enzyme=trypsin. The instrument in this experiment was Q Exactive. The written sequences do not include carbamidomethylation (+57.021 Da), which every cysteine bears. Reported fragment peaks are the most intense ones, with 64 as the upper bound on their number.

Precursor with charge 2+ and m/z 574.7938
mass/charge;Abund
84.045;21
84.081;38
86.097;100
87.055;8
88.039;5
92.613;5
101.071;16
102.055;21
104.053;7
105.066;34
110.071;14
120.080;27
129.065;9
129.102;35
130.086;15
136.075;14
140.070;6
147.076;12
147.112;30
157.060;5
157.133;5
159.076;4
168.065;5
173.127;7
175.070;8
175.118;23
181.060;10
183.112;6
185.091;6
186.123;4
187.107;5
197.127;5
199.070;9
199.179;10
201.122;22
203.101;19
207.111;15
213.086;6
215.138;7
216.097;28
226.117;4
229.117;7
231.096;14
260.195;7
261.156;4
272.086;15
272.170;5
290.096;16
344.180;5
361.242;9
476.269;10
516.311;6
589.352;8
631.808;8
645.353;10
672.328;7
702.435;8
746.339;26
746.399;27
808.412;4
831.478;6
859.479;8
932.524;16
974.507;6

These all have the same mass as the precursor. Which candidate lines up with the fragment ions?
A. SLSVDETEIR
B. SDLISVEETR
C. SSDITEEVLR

SSDITEEVLR, choice C. b and y ions with a match: 2 for A, 1 for B and 8 for C.

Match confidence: 99%
Annotated peaks:
immonium E-H2O 84.05
immonium L/I 86.10
immonium D 88.04
immonium E 102.06
a2 147.08
b2-H2O 157.06
b2 175.07
y1 175.12
b3-H2O 272.09
b3 290.10
int. ITE 344.18
y4 516.31
y5 645.35
y6 746.40
y7 859.48
y8 974.51